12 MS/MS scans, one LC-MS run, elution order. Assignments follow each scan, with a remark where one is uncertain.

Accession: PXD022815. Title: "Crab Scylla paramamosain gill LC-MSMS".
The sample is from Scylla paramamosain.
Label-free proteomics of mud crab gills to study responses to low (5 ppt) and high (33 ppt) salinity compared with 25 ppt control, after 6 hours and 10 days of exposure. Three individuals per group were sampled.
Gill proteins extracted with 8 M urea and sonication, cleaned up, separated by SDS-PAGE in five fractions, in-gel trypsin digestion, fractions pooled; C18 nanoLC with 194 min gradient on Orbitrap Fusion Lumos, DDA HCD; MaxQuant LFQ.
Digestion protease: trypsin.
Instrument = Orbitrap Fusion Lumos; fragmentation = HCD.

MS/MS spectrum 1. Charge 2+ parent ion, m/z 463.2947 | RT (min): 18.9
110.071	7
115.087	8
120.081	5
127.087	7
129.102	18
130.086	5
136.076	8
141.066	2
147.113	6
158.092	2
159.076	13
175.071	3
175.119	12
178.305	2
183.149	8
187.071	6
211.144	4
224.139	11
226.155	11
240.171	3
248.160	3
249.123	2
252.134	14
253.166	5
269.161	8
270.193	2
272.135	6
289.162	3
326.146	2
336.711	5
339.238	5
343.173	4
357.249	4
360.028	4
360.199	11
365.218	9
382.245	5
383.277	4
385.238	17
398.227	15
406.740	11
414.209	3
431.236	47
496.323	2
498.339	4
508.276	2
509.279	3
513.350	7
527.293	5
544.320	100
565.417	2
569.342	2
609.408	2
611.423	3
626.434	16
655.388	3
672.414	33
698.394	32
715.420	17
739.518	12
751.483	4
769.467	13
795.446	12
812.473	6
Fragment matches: {"147.113": "y1", "357.249": "y3", "513.350": "y4", "626.434": "y5", "739.518": "y6", "187.071": "b2", "569.342": "b5", "129.102": "y1-H2O", "130.086": "y1-NH3", "339.238": "y3-H2O", "496.323": "y4-NH3", "609.408": "y5-NH3", "159.076": "a2"}
Interpretation: DALIRPIK
Chance of being right: 90%
Intensity explained: 16%
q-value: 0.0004
From protein: Alpha-2-macroglobulin (a2m, S6DEP8)

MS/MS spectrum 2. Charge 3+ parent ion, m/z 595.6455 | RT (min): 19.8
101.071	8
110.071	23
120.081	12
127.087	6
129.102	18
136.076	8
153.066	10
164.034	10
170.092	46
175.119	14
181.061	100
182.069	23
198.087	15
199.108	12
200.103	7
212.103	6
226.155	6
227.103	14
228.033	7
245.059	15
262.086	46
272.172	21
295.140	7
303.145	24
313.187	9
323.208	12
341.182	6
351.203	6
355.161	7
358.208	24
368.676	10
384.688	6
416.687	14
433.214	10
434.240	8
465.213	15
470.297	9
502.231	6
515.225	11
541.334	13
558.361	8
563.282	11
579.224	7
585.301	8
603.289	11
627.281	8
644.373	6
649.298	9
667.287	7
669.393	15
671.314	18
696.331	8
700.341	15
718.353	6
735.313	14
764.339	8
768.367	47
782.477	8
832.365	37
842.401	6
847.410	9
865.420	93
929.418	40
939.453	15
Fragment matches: {"358.208": "y3", "649.298": "y6", "502.231": "y9²⁺", "470.297": "b4", "541.334": "b5", "669.393": "b6", "782.477": "b7", "129.102": "y1-H2O", "341.182": "y3-NH3", "585.301": "y6-CH4SO", "842.401": "y8-CH4SO", "939.453": "y9-CH4SO", "101.071": "Imm-Q"}
Interpretation: KVELAQLPEQGSM(+15.99)PNK
Chance of being right: 90%
Intensity explained: 14%
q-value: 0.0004

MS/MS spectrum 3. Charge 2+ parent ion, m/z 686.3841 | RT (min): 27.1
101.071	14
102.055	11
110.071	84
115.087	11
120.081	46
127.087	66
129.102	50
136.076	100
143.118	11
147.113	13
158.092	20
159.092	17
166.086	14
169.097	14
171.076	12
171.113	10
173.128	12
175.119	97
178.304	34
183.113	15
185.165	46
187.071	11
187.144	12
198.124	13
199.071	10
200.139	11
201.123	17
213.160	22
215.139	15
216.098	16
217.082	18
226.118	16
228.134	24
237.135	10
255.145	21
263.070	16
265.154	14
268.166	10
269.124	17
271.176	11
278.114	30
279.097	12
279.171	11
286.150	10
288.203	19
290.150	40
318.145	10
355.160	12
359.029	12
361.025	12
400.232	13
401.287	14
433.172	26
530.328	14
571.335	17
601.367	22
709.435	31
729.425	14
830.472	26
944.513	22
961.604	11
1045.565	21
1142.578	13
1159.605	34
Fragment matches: {"175.119": "y1", "288.203": "y2", "401.287": "y3", "530.328": "y4", "601.367": "y5", "729.425": "y6", "830.472": "y7", "944.513": "y8", "1045.565": "y9", "1159.605": "y10", "213.160": "b2", "158.092": "y1-NH3", "271.176": "y2-NH3", "1142.578": "y10-NH3", "185.165": "a2", "101.071": "Imm-Q", "102.055": "Imm-E"}
Interpretation: VLNTNTQAELLR
Chance of being right: 99%
Intensity explained: 29%
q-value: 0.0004
From protein: PH domain-containing protein (O3P69_001278, A0AAW0UPL0)

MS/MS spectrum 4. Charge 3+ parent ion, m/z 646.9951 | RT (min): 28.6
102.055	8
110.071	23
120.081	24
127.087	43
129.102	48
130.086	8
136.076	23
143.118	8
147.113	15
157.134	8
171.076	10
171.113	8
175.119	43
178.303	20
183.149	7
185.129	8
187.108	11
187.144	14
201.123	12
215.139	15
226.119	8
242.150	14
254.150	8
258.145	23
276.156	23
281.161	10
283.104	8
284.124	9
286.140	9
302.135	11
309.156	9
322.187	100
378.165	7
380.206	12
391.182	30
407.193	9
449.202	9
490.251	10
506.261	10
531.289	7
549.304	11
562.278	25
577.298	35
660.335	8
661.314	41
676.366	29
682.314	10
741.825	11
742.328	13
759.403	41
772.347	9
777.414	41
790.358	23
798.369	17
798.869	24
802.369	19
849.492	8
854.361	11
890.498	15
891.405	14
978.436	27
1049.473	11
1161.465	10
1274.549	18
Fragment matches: {"147.113": "y1", "276.156": "y2", "391.182": "y3", "490.251": "y4", "661.314": "y6", "790.358": "y7", "891.405": "y8", "978.436": "y9", "1049.473": "y10", "407.193": "b3", "506.261": "b4", "577.298": "b5", "676.366": "b6", "777.414": "b7", "890.498": "b8", "129.102": "y1-H2O", "130.086": "y1-NH3", "258.145": "y2-H2O", "772.347": "y7-H2O", "759.403": "b7-H2O", "380.206": "b7-H2O²⁺", "549.304": "a5", "286.140": "int(DVA)", "378.165": "int(YDV)", "449.202": "int(YDVA)", "102.055": "Imm-E", "136.076": "Imm-Y"}
Interpretation: KYDVAVTLASTEGNVDEK
Chance of being right: 99%
Intensity explained: 47%
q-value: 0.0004

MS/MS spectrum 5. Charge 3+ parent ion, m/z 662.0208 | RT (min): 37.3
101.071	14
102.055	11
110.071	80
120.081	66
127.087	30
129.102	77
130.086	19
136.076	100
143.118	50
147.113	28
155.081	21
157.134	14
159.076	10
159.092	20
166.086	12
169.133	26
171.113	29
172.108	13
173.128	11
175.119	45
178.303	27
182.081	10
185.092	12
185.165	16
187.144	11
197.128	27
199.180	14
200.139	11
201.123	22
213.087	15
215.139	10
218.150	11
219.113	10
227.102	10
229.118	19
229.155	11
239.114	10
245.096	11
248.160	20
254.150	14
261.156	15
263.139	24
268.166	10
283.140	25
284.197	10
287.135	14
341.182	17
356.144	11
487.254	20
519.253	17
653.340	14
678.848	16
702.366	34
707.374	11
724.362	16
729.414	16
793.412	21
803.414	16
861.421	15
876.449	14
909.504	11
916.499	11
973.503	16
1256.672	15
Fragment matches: {"147.113": "y1", "248.160": "y2", "702.366": "y6", "803.414": "y7", "916.499": "y8", "1256.672": "y11", "171.113": "b2", "284.197": "b3", "129.102": "y1-H2O", "130.086": "y1-NH3", "143.118": "a2", "102.055": "Imm-E"}
Interpretation: LGIVETDPDKLTPEEVTK
Chance of being right: 90%
Intensity explained: 24%
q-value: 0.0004
From protein: C-1-tetrahydrofolate synthase, cytoplasmic (O3P69_012202, A0AAW0TC43)

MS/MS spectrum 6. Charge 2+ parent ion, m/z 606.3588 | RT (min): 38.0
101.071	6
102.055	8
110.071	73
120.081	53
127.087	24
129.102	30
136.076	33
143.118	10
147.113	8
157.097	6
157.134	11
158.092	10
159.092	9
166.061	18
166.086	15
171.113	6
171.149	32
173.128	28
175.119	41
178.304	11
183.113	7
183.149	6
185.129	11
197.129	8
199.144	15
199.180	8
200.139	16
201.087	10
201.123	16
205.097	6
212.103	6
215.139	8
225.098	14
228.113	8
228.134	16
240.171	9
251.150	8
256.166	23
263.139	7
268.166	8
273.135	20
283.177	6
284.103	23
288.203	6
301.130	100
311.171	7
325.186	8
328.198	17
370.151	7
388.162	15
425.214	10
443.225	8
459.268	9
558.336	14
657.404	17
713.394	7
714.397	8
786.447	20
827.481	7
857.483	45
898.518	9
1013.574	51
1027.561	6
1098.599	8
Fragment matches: {"175.119": "y1", "288.203": "y2", "459.268": "y4", "558.336": "y5", "657.404": "y6", "786.447": "y7", "857.483": "y8", "1013.574": "y10", "199.144": "b2", "256.166": "b3", "158.092": "y1-NH3", "171.149": "a2", "228.134": "int(GVA)", "102.055": "Imm-E"}
Interpretation: VVGVAEVVGNIR
Chance of being right: 99%
Intensity explained: 29%
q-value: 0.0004
From protein: Cysteine--tRNA ligase, cytoplasmic (O3P69_006115, A0AAW0U538)

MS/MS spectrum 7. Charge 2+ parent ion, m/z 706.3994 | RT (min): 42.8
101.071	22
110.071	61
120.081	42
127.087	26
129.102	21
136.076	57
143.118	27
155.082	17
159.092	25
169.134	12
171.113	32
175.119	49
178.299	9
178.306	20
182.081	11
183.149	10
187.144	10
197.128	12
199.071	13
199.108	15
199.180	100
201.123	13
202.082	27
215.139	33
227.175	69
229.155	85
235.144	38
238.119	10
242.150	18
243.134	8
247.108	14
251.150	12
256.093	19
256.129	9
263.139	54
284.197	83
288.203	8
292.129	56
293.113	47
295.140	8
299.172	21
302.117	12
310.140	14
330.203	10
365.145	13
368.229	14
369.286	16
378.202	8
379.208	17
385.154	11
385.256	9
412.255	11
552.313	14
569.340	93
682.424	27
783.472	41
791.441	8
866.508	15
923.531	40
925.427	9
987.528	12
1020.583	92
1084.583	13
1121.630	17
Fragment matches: {"175.119": "y1", "288.203": "y2", "385.256": "y3", "569.340": "y5", "682.424": "y6", "783.472": "y7", "987.528": "y9", "1084.583": "y10", "227.175": "b2", "368.229": "y3-NH3", "552.313": "y5-NH3", "866.508": "y8-CH4SO", "923.531": "y9-CH4SO", "1020.583": "y10-CH4SO", "1121.630": "y11-CH4SO", "199.180": "a2", "238.119": "int(TPG-H2O)", "256.129": "int(TPG)", "302.117": "int(PGM(+15.99))"}
Interpretation: LLTPGM(+15.99)TLPSPLR
Chance of being right: 99%
Intensity explained: 37%
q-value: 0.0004
From protein: K Homology domain-containing protein (O3P69_003892, A0AAW0UFT1)

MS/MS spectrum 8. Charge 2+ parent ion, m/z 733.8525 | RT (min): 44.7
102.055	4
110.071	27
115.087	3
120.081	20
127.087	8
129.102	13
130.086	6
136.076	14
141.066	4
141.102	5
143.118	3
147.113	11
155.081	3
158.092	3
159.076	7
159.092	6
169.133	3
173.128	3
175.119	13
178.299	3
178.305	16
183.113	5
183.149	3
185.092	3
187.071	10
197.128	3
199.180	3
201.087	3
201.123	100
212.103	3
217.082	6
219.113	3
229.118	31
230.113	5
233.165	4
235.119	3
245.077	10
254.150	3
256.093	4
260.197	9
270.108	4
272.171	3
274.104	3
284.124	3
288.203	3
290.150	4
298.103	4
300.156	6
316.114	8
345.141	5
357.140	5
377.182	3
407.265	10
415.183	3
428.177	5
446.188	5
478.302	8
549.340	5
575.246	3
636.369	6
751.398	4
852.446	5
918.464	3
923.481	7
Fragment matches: {"147.113": "y1", "260.197": "y2", "407.265": "y3", "478.302": "y4", "549.340": "y5", "636.369": "y6", "751.398": "y7", "852.446": "y8", "923.481": "y9", "229.118": "b2", "300.156": "b3", "415.183": "b4", "129.102": "y1-H2O", "130.086": "y1-NH3", "201.123": "a2", "141.066": "int(SA-H2O)", "159.076": "int(SA)", "187.071": "int(AD)", "201.087": "int(EA)", "212.103": "int(SAA-H2O)", "217.082": "int(TD)", "219.113": "int(AF)", "230.113": "int(SAA)", "245.077": "int(DE)", "256.093": "int(DSA-H2O)", "274.104": "int(DSA)", "290.150": "int(AAF)", "298.103": "int(ADE-H2O)", "316.114": "int(ADE)", "345.141": "int(DSAA)", "377.182": "int(SAAF)", "102.055": "Imm-E", "120.081": "Imm-F"}
Interpretation: DLADEATDSAAFIK
Chance of being right: 99%
Intensity explained: 66%
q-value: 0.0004
From protein: Vinculin (O3P69_016354, A0AAW0TDW0)

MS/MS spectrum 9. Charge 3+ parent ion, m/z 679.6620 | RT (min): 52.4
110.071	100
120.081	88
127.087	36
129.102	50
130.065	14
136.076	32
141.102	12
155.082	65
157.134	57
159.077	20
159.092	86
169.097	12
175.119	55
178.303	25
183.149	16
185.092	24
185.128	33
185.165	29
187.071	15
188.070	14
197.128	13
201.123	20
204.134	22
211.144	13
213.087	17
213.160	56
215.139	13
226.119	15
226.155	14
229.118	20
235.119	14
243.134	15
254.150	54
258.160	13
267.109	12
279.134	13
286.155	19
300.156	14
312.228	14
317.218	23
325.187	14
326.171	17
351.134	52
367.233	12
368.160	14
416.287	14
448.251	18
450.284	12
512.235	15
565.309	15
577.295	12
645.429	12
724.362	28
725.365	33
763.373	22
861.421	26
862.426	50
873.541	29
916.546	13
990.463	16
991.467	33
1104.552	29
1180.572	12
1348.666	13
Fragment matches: {"175.119": "y1", "450.284": "y3", "565.309": "y4", "763.373": "y13²⁺", "213.087": "b2", "326.171": "b3", "512.235": "b5", "1180.572": "y10-CH4SO", "1348.666": "y12-CH4SO", "185.092": "a2", "120.081": "Imm-F"}
Interpretation: DPLDALPAGNFVM(+15.99)DDFKR
Chance of being right: 90%
Intensity explained: 17%
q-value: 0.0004
From protein: Elongation factor 1-gamma (O3P69_004914, A0AAW0UEW4)

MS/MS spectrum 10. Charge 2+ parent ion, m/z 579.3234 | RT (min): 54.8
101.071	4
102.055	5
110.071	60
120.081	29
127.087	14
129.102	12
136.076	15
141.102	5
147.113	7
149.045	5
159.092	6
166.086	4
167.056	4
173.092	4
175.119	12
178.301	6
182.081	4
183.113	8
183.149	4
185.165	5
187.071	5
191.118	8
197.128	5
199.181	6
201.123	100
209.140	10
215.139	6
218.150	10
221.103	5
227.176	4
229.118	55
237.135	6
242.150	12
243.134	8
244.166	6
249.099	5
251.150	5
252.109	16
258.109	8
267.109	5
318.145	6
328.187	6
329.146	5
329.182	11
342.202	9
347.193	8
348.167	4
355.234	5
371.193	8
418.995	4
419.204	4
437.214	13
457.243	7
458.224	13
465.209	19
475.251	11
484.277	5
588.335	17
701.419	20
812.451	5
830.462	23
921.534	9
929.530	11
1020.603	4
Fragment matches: {"147.113": "y1", "218.150": "y2", "347.193": "y3", "475.251": "y4", "588.335": "y5", "701.419": "y6", "830.462": "y7", "929.530": "y8", "229.118": "b2", "328.187": "b3", "129.102": "y1-H2O", "329.182": "y3-H2O", "457.243": "y4-H2O", "458.224": "y4-NH3", "812.451": "y7-H2O", "201.123": "a2", "199.181": "int(LL-CO)", "215.139": "int(EL-CO)", "227.176": "int(LL)", "242.150": "int(LQ)", "243.134": "int(EL)", "258.109": "int(QE)", "329.146": "int(QEA)", "342.202": "int(LVE)", "355.234": "int(LLQ)", "371.193": "int(LQE)", "484.277": "int(ELLQ)", "101.071": "Imm-Q", "102.055": "Imm-E"}
Interpretation: DLVELLQEAK
Chance of being right: 99%
Intensity explained: 55%
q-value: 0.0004
From protein: RNA helicase (O3P69_019169, A0AAW0SWR5)

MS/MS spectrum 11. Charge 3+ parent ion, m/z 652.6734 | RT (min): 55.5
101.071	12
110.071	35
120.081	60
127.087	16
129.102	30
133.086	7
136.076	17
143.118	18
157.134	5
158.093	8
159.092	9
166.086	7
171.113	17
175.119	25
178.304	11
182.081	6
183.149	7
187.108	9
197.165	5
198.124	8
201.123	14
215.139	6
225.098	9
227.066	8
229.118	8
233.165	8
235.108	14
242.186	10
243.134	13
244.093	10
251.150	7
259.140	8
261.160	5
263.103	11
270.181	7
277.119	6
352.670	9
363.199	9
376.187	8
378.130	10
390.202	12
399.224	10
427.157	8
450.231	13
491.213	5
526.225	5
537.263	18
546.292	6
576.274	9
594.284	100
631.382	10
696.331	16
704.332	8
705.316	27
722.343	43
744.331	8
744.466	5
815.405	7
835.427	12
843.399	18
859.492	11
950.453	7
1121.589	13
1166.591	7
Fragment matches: {"175.119": "y1", "363.199": "y3", "450.231": "y4", "537.263": "y5", "594.284": "y6", "722.343": "y7", "835.427": "y8", "950.453": "y9", "242.186": "b2", "631.382": "b5", "744.466": "b6", "859.492": "b7", "1121.589": "b9", "158.093": "y1-NH3", "259.140": "y2-NH3", "576.274": "y6-H2O", "704.332": "y7-H2O", "705.316": "y7-NH3", "352.670": "y7-H2O²⁺", "201.123": "int(LD-CO)", "215.139": "int(LE-CO)", "229.118": "int(LD)", "233.165": "int(FL-CO)", "235.108": "int(DF-CO)", "243.134": "int(LE)", "261.160": "int(FL)", "263.103": "int(DF)", "277.119": "int(EF)", "376.187": "int(FLD)", "378.130": "int(DFD)", "390.202": "int(LEF)", "491.213": "int(LDFD)", "101.071": "Imm-Q", "120.081": "Imm-F"}
Interpretation: IKLEFLDFDLQGSSSTR
Chance of being right: 99%
Intensity explained: 62%
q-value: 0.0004
From protein: Cubilin (O3P69_001286, A0AAW0URK2)

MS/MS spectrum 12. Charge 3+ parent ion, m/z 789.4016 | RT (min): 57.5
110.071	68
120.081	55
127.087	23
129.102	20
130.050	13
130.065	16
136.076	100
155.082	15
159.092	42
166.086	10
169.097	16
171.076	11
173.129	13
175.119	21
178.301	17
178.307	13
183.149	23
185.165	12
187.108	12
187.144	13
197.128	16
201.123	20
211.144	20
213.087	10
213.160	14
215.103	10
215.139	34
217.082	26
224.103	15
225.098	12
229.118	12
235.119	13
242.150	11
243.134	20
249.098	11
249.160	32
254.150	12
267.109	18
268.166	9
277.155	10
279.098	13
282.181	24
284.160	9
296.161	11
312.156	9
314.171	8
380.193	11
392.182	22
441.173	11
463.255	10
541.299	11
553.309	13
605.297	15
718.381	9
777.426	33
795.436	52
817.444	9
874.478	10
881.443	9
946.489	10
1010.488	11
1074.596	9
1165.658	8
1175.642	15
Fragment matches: {"243.134": "b2", "314.171": "b3", "795.436": "b7", "129.102": "y1-H2O", "605.297": "y5-CH4SO", "718.381": "y6-CH4SO", "881.443": "y7-CH4SO", "1010.488": "y8-CH4SO", "296.161": "b3-H2O", "777.426": "b7-H2O", "874.478": "b8-H2O", "1074.596": "b10-H2O", "1175.642": "b11-H2O", "215.139": "a2", "392.182": "int(VEY)", "136.076": "Imm-Y"}
Interpretation: EIALRPDPLSTVEYIDM(+15.99)M(+15.99)IK
Chance of being right: 60%
Close rivals: another sequence or form 40%